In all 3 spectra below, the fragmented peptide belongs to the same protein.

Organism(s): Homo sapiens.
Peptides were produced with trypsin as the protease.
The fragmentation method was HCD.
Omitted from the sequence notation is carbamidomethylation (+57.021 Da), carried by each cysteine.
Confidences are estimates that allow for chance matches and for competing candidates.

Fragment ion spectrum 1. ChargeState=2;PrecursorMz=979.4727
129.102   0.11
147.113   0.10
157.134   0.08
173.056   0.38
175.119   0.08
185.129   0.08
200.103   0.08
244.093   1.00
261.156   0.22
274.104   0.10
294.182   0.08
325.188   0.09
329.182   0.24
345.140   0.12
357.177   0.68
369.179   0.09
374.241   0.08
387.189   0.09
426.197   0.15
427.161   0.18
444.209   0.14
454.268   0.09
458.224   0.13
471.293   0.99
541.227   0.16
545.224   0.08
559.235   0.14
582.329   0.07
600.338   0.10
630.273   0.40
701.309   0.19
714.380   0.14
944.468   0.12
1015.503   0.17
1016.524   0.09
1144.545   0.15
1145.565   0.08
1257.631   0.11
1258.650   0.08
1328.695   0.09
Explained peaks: y1+ 147.113, y2+ 261.156, y3+ 374.241, y4+ 471.293, y5+ 600.338, y6+ 714.380, y8+ 944.468, y9+ 1015.503, y10+ 1144.545, y11+ 1257.631, b1+ 173.056, b2+ 244.093, b3+ 357.177, b4+ 444.209, b5+ 559.235, b6+ 630.273, b7+ 701.309, y1-H2O+ 129.102, y4-NH3+ 454.268, y5-H2O+ 582.329, b4-H2O+ 426.197, b5-H2O+ 541.227, a3+ 329.182, internal AI-CO 157.134, internal AI 185.129, internal SDA 274.104, internal PLN 325.188, internal TEN 345.140, internal AISD 387.189
Peptide call: (+43.01)-EAISDAALEATENEPLNK
Reliability: 0.99
Other contenders: none close

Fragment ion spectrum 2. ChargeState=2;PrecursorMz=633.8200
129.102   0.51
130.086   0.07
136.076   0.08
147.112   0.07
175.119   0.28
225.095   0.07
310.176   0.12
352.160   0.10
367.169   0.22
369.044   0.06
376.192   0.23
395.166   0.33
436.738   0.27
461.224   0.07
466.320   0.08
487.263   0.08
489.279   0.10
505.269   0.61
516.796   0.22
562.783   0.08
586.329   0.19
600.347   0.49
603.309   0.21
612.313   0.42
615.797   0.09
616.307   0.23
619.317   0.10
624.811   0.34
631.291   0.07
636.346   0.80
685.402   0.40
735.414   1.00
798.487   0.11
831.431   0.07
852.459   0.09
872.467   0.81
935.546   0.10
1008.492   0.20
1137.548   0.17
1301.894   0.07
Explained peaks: y1+ 175.119, y3+ 376.192, y4+ 489.279, y5+ 636.346, y6+ 735.414, y7+ 872.467, y7++ 436.738, y8++ 505.269, y9++ 562.783, b3+ 395.166, b5+ 631.291, y5-NH3+ 619.317, a3+ 367.169, precursor-H2O++ 624.811
Peptide call: (+43.01)-VDHHVFISNR
Reliability: 0.99
Other contenders: none close

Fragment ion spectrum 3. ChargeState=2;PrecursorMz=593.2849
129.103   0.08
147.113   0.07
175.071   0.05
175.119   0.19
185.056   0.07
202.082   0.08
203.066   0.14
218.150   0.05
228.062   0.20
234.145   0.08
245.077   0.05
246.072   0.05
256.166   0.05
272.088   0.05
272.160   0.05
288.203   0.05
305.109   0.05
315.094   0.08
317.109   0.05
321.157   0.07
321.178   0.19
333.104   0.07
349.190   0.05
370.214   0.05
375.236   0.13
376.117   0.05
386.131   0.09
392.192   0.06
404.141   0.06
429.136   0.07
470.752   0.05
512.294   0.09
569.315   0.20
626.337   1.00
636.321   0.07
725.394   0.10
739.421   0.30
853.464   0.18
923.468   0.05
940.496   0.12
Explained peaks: y1+ 175.119, y2+ 288.203, y3+ 375.236, y4+ 512.294, y5+ 569.315, y6+ 626.337, y7+ 739.421, y7++ 370.214, y8+ 853.464, y9+ 940.496, y9++ 470.752, b2+ 246.072, b3+ 333.104, y9-NH3+ 923.468, b2-H2O+ 228.062, b3-H2O+ 315.094, b4-H2O+ 429.136, a3+ 305.109, internal DS-CO 175.071, internal DS-H2O 185.056, internal SN 202.082, internal DS 203.066, internal DSN 317.109
Peptide call: (+43.01)-SDSNLGGHSIR
Reliability: 0.99
Other contenders: none close

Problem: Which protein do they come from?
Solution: Zinc finger protein 638 (ZNF638, Q14966).